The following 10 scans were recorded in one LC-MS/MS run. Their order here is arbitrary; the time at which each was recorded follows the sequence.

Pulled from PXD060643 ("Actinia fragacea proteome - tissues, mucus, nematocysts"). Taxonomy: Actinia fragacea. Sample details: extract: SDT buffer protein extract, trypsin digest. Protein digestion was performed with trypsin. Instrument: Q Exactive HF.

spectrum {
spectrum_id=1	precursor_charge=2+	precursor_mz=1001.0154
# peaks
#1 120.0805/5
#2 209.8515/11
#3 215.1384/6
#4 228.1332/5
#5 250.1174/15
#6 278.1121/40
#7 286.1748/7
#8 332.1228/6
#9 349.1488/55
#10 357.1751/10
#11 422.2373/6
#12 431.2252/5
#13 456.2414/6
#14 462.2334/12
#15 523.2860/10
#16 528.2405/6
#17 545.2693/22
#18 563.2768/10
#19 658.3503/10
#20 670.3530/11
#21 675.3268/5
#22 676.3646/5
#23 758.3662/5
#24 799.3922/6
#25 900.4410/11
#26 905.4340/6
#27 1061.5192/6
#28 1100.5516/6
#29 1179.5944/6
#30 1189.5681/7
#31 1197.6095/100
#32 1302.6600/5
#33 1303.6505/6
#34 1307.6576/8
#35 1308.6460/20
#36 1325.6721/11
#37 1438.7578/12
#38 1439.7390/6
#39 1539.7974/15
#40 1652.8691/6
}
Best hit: NYALTLQPSLTEFTFAGK
Assignment confidence: firm, 99%
Marked peaks: {"120.0805": "imm. F", "215.1384": "int. LT", "250.1174": "a2", "278.1121": "b2", "286.1748": "int. ALT", "332.1228": "b3-17", "349.1488": "b3", "422.2373": "y4", "462.2334": "b4", "523.2860": "y5", "545.2693": "b5-18", "563.2768": "b5", "658.3503": "b6-18", "670.3530": "y6", "675.3268": "int. PSLTEF", "676.3646": "b6", "799.3922": "y7", "900.4410": "y8", "1100.5516": "y10", "1179.5944": "y11-18", "1197.6095": "y11", "1307.6576": "y12-18", "1308.6460": "y12-17", "1325.6721": "y12", "1438.7578": "y13", "1539.7974": "y14", "1652.8691": "y15"}
Recorded at 74.1 min

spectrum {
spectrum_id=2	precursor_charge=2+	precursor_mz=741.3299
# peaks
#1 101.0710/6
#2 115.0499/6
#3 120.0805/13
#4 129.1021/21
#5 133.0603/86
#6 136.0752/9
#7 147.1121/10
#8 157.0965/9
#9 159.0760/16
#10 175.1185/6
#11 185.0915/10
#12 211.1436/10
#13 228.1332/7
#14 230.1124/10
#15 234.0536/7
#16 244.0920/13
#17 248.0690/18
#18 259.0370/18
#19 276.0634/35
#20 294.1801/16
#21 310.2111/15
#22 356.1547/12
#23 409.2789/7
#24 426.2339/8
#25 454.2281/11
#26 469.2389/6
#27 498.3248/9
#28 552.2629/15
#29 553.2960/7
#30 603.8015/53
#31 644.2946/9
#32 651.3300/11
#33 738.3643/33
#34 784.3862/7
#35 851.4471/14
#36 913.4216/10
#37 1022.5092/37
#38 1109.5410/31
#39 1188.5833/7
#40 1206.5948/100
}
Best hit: DC[+57.0215]PSGNLSVEEFK
Assignment confidence: firm, 99%
Marked peaks: {"120.0805": "imm. F", "129.1021": "y1-18", "147.1121": "y1", "157.0965": "int. PS-28", "185.0915": "int. PS", "228.1332": "int. NL", "248.0690": "a2", "276.0634": "b2", "294.1801": "y2", "356.1547": "int. PSGN", "469.2389": "int. PSGNL", "552.2629": "y4", "603.8015": "y11^2", "651.3300": "y5", "738.3643": "y6", "851.4471": "y7", "1022.5092": "y9", "1109.5410": "y10", "1188.5833": "y11-18", "1206.5948": "y11"}
Recorded at 43.1 min

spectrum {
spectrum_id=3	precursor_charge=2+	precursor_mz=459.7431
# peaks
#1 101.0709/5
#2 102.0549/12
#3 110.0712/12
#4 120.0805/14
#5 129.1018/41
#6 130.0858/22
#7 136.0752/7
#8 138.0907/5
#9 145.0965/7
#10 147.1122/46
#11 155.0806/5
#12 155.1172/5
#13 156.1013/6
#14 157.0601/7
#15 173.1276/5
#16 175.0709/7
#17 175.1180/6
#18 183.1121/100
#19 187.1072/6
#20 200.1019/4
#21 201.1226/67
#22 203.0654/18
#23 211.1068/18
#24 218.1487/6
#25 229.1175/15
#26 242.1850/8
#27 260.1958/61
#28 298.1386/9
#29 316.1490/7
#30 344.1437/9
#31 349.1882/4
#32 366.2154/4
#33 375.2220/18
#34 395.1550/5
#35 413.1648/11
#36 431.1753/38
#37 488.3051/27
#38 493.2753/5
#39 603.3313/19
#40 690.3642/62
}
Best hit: EVSDLDIK
Assignment confidence: firm, 99%
Marked peaks: {"102.0549": "a1", "129.1018": "y1-18", "130.0858": "y1-17", "147.1122": "y1", "175.0709": "int. SD-28", "187.1072": "int. VS", "201.1226": "a2", "203.0654": "int. SD", "211.1068": "b2-18", "229.1175": "b2", "242.1850": "y2-18", "260.1958": "y2", "298.1386": "b3-18", "316.1490": "b3", "344.1437": "int. DLD", "375.2220": "y3", "413.1648": "b4-18", "431.1753": "b4", "488.3051": "y4", "603.3313": "y5", "690.3642": "y6"}
Recorded at 26.7 min

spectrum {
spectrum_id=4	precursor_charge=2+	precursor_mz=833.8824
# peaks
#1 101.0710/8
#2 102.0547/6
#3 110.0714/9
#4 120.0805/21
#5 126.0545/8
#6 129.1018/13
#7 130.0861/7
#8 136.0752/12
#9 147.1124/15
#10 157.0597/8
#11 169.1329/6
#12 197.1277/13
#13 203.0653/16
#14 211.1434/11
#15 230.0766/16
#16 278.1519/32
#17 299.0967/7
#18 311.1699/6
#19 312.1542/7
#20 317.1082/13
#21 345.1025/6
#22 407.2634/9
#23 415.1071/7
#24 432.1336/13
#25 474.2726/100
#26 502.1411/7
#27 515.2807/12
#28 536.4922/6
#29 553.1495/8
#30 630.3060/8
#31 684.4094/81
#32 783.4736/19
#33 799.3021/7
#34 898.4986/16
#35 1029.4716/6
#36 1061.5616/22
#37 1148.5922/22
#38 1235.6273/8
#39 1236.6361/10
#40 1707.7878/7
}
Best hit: SDNDSSYDVPLPVMK
Assignment confidence: firm, 99%
Marked peaks: {"129.1018": "y1-18", "130.0861": "y1-17", "136.0752": "imm. Y", "147.1124": "y1", "169.1329": "int. VP-28", "197.1277": "int. VP", "203.0653": "b2", "211.1434": "int. PL", "230.0766": "int. DN", "278.1519": "y2", "299.0967": "b3-18", "312.1542": "int. DVP", "317.1082": "b3", "345.1025": "int. DND", "407.2634": "int. VPLP", "415.1071": "b4-17", "432.1336": "b4", "474.2726": "y4", "502.1411": "b5-17", "684.4094": "y6", "783.4736": "y7", "898.4986": "y8", "1061.5616": "y9", "1148.5922": "y10", "1235.6273": "y11", "1236.6361": "y11 13C"}
Recorded at 54.7 min

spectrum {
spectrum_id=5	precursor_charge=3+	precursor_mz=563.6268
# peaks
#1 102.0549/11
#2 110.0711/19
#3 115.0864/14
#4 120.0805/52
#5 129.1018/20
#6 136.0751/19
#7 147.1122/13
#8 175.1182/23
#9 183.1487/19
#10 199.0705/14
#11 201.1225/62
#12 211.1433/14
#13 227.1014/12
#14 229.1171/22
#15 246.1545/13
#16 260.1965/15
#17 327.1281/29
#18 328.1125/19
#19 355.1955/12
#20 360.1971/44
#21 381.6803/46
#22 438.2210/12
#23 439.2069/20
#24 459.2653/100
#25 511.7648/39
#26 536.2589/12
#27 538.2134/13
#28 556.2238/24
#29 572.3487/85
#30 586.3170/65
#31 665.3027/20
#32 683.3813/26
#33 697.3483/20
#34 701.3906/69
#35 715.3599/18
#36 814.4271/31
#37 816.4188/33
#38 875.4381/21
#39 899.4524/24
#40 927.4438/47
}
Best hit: GPHFPEPLVEPNDLK
Assignment confidence: firm, 99%
Marked peaks: {"102.0549": "imm. E", "110.0711": "imm. H", "120.0805": "imm. F", "129.1018": "y1-18", "147.1122": "y1", "260.1965": "y2", "327.1281": "int. PND", "381.6803": "b7^2", "438.2210": "b8^2", "439.2069": "b4", "536.2589": "b5", "586.3170": "y5", "665.3027": "b6", "697.3483": "y6-18", "715.3599": "y6", "814.4271": "y7", "816.4188": "y14^2", "875.4381": "b8"}
Recorded at 47.3 min

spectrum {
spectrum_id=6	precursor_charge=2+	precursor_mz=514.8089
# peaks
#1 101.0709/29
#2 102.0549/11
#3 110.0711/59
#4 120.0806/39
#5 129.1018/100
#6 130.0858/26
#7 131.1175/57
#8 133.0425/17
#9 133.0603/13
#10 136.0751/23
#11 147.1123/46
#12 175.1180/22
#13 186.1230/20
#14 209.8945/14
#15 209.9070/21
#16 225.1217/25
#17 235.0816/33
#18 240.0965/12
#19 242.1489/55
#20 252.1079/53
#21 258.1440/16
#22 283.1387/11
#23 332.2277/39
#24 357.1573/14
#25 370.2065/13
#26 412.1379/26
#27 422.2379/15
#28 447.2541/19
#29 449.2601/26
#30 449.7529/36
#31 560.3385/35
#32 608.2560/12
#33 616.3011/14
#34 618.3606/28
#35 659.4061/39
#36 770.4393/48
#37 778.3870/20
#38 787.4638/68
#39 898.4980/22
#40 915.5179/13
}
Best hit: IQQVLDGKK
Assignment confidence: firm, 99%
Marked peaks: {"101.0709": "imm. Q", "129.1018": "y1-18", "130.0858": "y1-17", "147.1123": "y1", "186.1230": "int. GK", "225.1217": "b2-17", "242.1489": "b2", "332.2277": "y3", "370.2065": "b3", "447.2541": "y4", "449.2601": "y8-18^2", "449.7529": "y8-17^2", "560.3385": "y5", "659.4061": "y6", "770.4393": "y7-17", "787.4638": "y7", "898.4980": "y8-17", "915.5179": "y8"}
Apparently also in the isolation window: NHC[+57.0215]PVFQK, charge 2, m/z 515.25; its peaks: b2 252.1079, b3 412.1379, y3 422.2379, b5 608.2560, y5 618.3606, y6 778.3870
Recorded at 11.6 min

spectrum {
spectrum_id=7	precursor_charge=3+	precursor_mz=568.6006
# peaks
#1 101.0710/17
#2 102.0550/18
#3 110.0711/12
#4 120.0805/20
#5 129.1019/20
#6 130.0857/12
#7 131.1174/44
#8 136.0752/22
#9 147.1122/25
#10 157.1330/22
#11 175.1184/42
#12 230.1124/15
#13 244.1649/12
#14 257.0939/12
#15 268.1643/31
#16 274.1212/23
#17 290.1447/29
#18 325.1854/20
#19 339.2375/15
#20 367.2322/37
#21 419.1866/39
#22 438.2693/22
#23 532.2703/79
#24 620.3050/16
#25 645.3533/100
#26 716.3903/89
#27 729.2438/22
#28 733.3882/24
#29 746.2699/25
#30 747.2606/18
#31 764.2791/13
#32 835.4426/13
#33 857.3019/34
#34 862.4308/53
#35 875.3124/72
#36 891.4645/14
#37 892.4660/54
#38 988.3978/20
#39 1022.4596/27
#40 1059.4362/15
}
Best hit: EYDHSDQIALLEDR
Assignment confidence: firm, 99%
Marked peaks: {"101.0710": "imm. Q", "102.0550": "a1", "110.0711": "imm. H", "136.0752": "imm. Y", "175.1184": "y1", "290.1447": "y2", "419.1866": "y3", "532.2703": "y4", "645.3533": "y5", "716.3903": "y6", "729.2438": "b6-18", "747.2606": "b6", "857.3019": "b7-18", "875.3124": "b7", "988.3978": "b8", "1059.4362": "b9"}
Recorded at 42.1 min

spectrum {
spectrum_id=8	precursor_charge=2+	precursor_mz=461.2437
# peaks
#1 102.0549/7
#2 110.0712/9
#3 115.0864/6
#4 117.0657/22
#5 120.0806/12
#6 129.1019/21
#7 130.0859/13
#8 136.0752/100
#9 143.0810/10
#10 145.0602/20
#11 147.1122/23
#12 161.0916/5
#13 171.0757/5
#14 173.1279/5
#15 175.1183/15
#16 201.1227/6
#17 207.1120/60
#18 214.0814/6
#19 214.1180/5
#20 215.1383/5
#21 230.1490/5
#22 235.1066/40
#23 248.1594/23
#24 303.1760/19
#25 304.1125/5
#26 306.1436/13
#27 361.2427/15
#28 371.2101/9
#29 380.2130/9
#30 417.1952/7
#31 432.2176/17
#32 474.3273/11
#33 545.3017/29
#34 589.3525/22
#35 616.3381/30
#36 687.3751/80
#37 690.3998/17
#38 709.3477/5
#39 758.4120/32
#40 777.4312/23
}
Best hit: YAAALEGAR
Assignment confidence: firm, 99%
Marked peaks: {"102.0549": "imm. E", "115.0864": "int. AA-28", "136.0752": "imm. Y", "143.0810": "int. AA", "175.1183": "y1", "207.1120": "a2", "214.1180": "int. AAA", "235.1066": "b2", "303.1760": "y3", "306.1436": "b3", "432.2176": "y4", "545.3017": "y5", "616.3381": "y6", "687.3751": "y7", "758.4120": "y8"}
Recorded at 19.6 min

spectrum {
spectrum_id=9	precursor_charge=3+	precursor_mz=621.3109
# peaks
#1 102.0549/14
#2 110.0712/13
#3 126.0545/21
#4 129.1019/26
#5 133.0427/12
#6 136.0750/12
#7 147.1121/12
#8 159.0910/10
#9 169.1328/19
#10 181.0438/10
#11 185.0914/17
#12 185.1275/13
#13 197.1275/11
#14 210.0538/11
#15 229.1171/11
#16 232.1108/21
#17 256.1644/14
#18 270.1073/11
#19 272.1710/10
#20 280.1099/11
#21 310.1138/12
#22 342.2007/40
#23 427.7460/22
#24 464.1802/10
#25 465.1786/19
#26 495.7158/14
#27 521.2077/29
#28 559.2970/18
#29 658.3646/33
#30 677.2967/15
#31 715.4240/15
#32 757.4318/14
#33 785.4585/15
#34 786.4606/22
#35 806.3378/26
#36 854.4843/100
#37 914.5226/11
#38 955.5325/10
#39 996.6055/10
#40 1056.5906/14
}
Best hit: HGDPNVGETTPVVTWPR
Assignment confidence: firm, 99%
Marked peaks: {"102.0549": "imm. E", "110.0712": "imm. H", "159.0910": "imm. W", "169.1328": "int. PV-28", "197.1275": "int. PV", "270.1073": "int. GDP", "272.1710": "y2", "310.1138": "b3", "427.7460": "y7^2", "495.7158": "b10-18^2", "521.2077": "b5", "559.2970": "y4", "658.3646": "y5", "677.2967": "b7", "757.4318": "y6", "806.3378": "b8", "854.4843": "y7", "955.5325": "y8"}
Recorded at 41.9 min

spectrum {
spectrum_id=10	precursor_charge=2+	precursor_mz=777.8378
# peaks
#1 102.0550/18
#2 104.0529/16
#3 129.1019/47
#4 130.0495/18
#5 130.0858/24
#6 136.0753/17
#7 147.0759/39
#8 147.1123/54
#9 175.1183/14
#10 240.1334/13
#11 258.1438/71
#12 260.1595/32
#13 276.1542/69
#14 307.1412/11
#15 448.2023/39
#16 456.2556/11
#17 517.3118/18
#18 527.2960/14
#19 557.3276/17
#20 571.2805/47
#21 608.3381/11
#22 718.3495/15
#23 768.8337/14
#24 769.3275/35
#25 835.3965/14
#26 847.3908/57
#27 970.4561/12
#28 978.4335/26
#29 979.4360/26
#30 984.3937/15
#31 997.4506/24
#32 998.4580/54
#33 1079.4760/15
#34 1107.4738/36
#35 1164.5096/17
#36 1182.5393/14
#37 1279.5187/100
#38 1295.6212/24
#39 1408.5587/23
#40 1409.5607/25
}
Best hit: RGLEDFEMEGDEK
Assignment confidence: firm, 99%
Marked peaks: {"102.0550": "imm. E", "104.0529": "imm. M", "129.1019": "y1-18", "130.0858": "y1-17", "147.1123": "y1", "258.1438": "y2-18", "276.1542": "y2", "448.2023": "y4", "456.2556": "b4", "571.2805": "b5", "718.3495": "b6", "768.8337": "prec-18^2", "769.3275": "prec-17^2", "847.3908": "b7", "978.4335": "b8", "979.4360": "b8 13C", "984.3937": "y8", "1079.4760": "a9", "1107.4738": "b9", "1279.5187": "b11", "1408.5587": "b12", "1409.5607": "b12 13C"}
Recorded at 35.3 min